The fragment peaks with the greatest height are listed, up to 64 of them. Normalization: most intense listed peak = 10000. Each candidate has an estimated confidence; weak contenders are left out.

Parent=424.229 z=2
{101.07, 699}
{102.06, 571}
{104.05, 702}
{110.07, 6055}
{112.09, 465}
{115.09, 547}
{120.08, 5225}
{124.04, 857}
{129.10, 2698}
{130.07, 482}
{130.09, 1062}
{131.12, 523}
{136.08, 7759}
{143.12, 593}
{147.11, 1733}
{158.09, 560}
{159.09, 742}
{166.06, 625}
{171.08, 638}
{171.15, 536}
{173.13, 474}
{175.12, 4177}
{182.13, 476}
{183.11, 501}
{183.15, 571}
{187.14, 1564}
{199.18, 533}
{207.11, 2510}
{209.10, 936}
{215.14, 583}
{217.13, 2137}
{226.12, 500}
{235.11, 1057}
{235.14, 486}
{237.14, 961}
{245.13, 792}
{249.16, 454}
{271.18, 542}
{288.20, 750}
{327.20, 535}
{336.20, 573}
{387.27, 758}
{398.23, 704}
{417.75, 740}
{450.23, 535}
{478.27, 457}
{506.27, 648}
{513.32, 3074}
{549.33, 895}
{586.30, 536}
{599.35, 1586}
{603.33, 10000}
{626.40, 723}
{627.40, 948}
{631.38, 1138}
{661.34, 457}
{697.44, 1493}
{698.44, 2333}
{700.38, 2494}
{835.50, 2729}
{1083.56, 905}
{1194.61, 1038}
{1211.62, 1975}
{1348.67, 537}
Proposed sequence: FPPSMLR (confidence 99%)
Mods: none | Chemical formula: C39H62N10O9S | Explained intensity: 32% | Source protein: GMP phosphodiesterase delta subunit domain-containing protein (30M24.290, Q586Q9) | Neutral mass: 846.443 Da | Residues the ladder does not order: S4-M5
Peak annotations:
- 104.05: immonium M
- 112.09: immonium R-NH3
- 120.08: immonium F
- 158.09: y1-NH3
- 175.12: y1
- 217.13: a2
- 245.13: b2
- 271.18: y2-NH3
- 288.20: y2
- 506.27: y4
- 586.30: y5-NH3
- 603.33: y5
- 700.38: y6

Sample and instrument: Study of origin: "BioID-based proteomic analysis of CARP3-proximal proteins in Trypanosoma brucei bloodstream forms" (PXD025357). Species of origin: Trypanosoma brucei. The sample was digested using trypsin. MS used: Q Exactive. Processing: isotope clusters collapsed and converted to charge 1; other peaks left as measured.